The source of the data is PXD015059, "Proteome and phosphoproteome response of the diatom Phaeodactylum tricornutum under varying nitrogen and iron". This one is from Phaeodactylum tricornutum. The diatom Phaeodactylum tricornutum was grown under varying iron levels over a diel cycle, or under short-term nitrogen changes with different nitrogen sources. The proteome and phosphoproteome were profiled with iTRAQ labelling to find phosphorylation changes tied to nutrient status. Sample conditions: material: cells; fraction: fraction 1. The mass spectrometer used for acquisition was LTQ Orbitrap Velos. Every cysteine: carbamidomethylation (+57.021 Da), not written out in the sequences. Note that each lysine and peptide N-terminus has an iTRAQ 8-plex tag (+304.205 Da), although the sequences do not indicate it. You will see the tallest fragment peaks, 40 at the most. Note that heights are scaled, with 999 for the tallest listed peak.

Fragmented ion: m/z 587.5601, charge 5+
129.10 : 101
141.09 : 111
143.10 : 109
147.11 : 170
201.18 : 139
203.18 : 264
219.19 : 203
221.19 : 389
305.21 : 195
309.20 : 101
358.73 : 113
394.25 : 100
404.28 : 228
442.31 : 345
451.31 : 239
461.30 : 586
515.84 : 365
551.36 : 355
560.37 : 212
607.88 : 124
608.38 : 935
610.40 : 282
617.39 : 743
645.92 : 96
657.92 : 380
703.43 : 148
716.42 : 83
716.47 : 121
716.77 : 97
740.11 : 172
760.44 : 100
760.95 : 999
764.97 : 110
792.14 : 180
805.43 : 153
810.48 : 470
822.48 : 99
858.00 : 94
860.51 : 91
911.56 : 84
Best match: VGVGVAKADDVVNAFKK
ID confidence: high
Mods: only the fixed ones | Mass error: -4.9 ppm | Explained intensity: 72% | Order not shown by the fragments: A6-K7
Fragment annotation: 404.28 is b1, 442.31 is y2(2+), 451.31 is y1, 461.30 is b2, 515.84 is y3(2+), 551.36 is y4(2+), 560.37 is b3, 608.38 is y5(2+), 610.40 is b7(2+), 617.39 is b4, 645.92 is b8(2+), 657.92 is y6(2+), 703.43 is b9(2+), 716.47 is b5, 740.11 is y12(3+), 760.95 is b10(2+), 764.97 is y8(2+), 792.14 is y14(3+), 810.48 is b11(2+), 822.48 is y9(2+), 858.00 is y10(2+)